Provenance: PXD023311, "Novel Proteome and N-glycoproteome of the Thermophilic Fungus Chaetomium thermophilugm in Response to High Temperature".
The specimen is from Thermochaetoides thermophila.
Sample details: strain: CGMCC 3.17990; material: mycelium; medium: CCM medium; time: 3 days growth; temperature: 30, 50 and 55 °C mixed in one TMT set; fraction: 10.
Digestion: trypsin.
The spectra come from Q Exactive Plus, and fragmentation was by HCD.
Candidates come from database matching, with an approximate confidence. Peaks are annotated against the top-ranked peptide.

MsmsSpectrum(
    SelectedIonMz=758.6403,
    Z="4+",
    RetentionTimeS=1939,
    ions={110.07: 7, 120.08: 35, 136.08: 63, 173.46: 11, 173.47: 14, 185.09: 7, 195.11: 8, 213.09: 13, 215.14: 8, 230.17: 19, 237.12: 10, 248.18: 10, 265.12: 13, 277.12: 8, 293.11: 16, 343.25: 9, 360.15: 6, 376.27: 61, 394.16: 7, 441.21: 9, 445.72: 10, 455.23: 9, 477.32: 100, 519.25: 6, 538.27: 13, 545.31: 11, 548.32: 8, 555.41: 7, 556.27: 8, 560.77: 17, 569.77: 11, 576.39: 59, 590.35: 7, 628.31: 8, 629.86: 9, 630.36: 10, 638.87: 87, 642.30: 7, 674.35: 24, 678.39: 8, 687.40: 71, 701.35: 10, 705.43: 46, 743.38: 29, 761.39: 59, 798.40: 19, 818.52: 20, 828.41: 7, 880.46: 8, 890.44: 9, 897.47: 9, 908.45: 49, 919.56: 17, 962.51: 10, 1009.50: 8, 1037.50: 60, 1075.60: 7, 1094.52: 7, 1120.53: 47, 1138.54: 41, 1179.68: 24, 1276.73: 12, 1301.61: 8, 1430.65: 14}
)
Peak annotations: 376.27 y1 +K[+229.1629] | 477.32 y2 +T | 576.39 y3 +V | 705.43 y4 +E | 818.52 y5 +L | 919.56 y6 +T | 1179.68 y8 +PY | 590.35 y8++ | 1276.73 y9 +P | 638.87 y9++ | 687.40 y10++ +P | 343.25 b1 +[+229.1629]-L | 545.31 b3 +SD | 674.35 b4 +E | 761.39 b5 +S | 908.45 b6 +F | 1037.50 b7 +E | 1138.54 b8 +T | 1301.61 b9 +Y | 1430.65 b10 +E | 629.86 y9-H2O++ | 630.36 y9-NH3++ | 678.39 y10-H2O++ | 743.38 b5-H2O | 890.44 b6-H2O | 1120.53 b8-H2O | 880.46 a6 | 1009.50 a7 | 185.09 internal DP-CO | 195.11 internal PP | 213.09 internal DP | 215.14 internal TL | 237.12 internal TY-CO | 265.12 internal TY | 277.12 internal FE | 293.11 internal YE | 394.16 internal ETY | 455.23 internal PPPY | 556.27 internal PPPYT | 701.35 internal PPYTLE | 120.08 imm(F) | 136.08 imm(Y) | 230.17 cleaved tag
Likeliest peptide: [+229.1629]-LSDESFETYELDPPPYTLEVTK[+229.1629] (confident, 99%)
Formula: C133[13C]8H213N25[15N]2O46 | Error: -1.5 ppm | From protein: Pyruvate dehydrogenase E1 component subunit alpha, mitochondrial (CTHT_0069820, G0SHF3) | Residues: 56-77 | Precursor neutral mass: 3030.532 Da | Order not shown by the fragments: S2-D3, L11-D12, P15-Y16